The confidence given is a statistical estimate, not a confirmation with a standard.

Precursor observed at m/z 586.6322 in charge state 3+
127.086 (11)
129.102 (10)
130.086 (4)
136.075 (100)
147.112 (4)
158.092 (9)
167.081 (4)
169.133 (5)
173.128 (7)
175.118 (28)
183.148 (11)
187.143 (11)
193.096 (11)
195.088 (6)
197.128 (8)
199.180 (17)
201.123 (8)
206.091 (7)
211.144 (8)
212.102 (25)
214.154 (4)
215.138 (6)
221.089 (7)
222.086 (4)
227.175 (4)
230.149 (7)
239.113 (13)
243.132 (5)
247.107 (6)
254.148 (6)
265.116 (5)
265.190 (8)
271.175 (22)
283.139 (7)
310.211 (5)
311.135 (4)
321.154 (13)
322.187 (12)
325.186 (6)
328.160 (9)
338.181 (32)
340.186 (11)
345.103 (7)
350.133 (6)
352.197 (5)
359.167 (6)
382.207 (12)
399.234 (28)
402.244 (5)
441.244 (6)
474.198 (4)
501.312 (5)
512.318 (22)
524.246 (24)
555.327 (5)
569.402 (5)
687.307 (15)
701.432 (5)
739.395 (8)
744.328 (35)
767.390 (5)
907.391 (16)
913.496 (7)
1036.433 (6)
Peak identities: [(127.086, "b2-H2O++"), (136.075, "immonium Y"), (158.092, "y1-NH3+"), (175.118, "y1+"), (183.148, "internal-LP-CO"), (193.096, "internal-YG-CO"), (211.144, "internal-LP"), (215.138, "internal-LE-CO"), (221.089, "internal-YG"), (243.132, "internal-LE"), (254.148, "b2-NH3+"), (271.175, "b2+"), (321.154, "y2-NH3+"), (338.181, "y2+"), (340.186, "internal-PLE"), (350.133, "internal-EYG"), (382.207, "b3-NH3+"), (399.234, "b3+"), (512.318, "b4+"), (524.246, "y4+"), (687.307, "y5+"), (744.328, "y6+"), (907.391, "y7+"), (1036.433, "y8+")]
Candidates: {"VK(carb)QLPLEYGYGEYR": "45%", "(carb)-VKQLPLEYGYGEYR": "45%"}
From protein: Complement component C8 beta chain (C8B, A0A6I9HZT9)
Taxon: Vicugna pacos
Precursor neutral mass: 1756.875 Da

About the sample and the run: Species: Vicugna pacos. The study asks how follicular fluid and oviductal fluid from the peri-ovulatory female tract shape alpaca sperm capacitation. Pooled sperm were incubated in Fert-TALP alone or with 20% follicular or oviductal fluid, and sperm function and proteomes were compared. The fluids themselves were also profiled. The runs here are duplicate injections of pooled follicular fluid. Experimental condition: material: follicular fluid; time: preovulatory (7-9 mm follicles). Proteolysis was carried out with trypsin. Which instrument and fragmentation? Q Exactive and HCD.